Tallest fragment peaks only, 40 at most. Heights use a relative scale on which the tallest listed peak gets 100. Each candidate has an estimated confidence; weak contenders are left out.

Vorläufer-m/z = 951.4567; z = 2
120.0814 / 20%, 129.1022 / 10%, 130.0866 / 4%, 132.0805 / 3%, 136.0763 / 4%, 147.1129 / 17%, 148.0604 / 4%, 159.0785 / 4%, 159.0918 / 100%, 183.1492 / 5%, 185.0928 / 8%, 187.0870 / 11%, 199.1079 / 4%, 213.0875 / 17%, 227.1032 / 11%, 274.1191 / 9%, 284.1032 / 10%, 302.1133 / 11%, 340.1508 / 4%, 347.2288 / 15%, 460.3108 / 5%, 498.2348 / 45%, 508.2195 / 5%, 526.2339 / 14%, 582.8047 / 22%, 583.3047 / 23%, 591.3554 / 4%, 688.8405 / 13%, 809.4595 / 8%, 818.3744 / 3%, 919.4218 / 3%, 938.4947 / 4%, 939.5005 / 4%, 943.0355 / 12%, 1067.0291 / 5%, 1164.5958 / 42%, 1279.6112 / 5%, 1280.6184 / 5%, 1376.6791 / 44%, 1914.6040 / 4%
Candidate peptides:
  (pyro)-QLDWPDPEEAFMITVK - confident
Chemical formula: C88H128N18O27S
Calculated mass: 1900.8917 Da
Backbone bonds with an ion: 10 of 15
Neutral mass: 1900.899 Da
Explained peaks:
120.0814	imm(F)
129.1022	y(1)-H2O
130.0866	y(1)-NH3
147.1129	y(1)
159.0918	imm(W)
185.0928	int PD-CO
199.1079	int PE-CO
213.0875	int PD
227.1032	int PE
274.1191	int DW-CO
302.1133	int DW
340.1508	b(3)
347.2288	y(3)
460.3108	y(4)
498.2348	a(4)
508.2195	b(4)-H2O
526.2339	b(4)
582.8047	y(10)++
583.3047	y(10)++ isotope
591.3554	y(5)
688.8405	y(12)++
809.4595	y(7)
938.4947	y(8)
939.5005	y(8) isotope
1164.5958	y(10)
1279.6112	y(11)
1280.6184	y(11) isotope
1376.6791	y(12)

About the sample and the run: The material is from Homo sapiens. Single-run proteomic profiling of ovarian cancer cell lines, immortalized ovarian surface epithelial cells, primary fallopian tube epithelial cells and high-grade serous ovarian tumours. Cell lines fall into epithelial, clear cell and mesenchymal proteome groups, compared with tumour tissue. Conditions of this sample: material: cell line; strain: OVCA433. Protease: trypsin. Fragmentation was done with HCD.